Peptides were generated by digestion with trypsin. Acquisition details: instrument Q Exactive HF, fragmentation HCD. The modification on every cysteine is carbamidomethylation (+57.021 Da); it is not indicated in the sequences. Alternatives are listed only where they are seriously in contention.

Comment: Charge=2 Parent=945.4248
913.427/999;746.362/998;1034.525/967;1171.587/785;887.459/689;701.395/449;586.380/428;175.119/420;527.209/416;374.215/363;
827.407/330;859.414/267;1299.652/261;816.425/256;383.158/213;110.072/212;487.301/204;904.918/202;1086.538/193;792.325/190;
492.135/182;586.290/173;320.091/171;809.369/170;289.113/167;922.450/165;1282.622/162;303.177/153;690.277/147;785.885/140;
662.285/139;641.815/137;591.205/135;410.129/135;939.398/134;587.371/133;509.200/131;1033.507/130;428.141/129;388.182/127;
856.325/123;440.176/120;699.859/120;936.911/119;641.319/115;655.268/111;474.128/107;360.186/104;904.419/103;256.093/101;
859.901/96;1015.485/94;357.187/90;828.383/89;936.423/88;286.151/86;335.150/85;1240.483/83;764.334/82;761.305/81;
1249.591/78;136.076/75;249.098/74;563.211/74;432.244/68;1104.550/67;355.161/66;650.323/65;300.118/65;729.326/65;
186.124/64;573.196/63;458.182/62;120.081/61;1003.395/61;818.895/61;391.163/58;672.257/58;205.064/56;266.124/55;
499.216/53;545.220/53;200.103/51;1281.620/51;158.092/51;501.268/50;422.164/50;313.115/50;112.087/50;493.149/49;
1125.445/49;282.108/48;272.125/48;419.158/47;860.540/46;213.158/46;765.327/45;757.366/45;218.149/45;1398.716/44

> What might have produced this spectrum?
1) GDM[+15.9949]GDVQHFADDVIAQR	99%

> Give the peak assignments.
110.072: imm(H)
112.087: imm(R-NH3)
120.081: imm(F)
158.092: y1-NH3+
175.119: y1+
200.103: int. AQ
205.064: int. M[+15.9949]G
213.158: int. VI
256.093: b3-CH4SO+
266.124: int. QH
272.125: int. GDV
286.151: y2-NH3+
303.177: y2+
313.115: b4-CH4SO+
320.091: b3+
357.187: y3-NH3+
374.215: y3+
419.158: int. M[+15.9949]GDV
428.141: b5-CH4SO+
474.128: b5-H2O+
487.301: y4+
492.135: b5+
527.209: b6-CH4SO+
563.211: a6+
573.196: b6-H2O+
586.290: y10++
591.205: b6+
641.319: y11-H2O++
641.815: y11-NH3++
650.323: y11++
655.268: b7-CH4SO+
699.859: y12++
701.395: y6+
757.366: y13++
785.885: y14++
792.325: b8-CH4SO+
816.425: y7+
827.407: y15-CH4SO++
856.325: b8+
859.414: y15++
887.459: y8+
913.427: prec-CH4SO++
936.423: prec-H2O++
936.911: prec-NH3++
939.398: b9-CH4SO+
1003.395: b9+
1034.525: y9+
1171.587: y10+
1240.483: b12-CH4SO+
1281.620: y11-H2O+
1282.622: y11-NH3+
1299.652: y11+
1398.716: y12+

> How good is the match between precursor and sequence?
The calculated value is m/z 945.4260, and the resulting error is -1.2 ppm.

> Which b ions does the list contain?
b3, b5, b6, b8 and b9.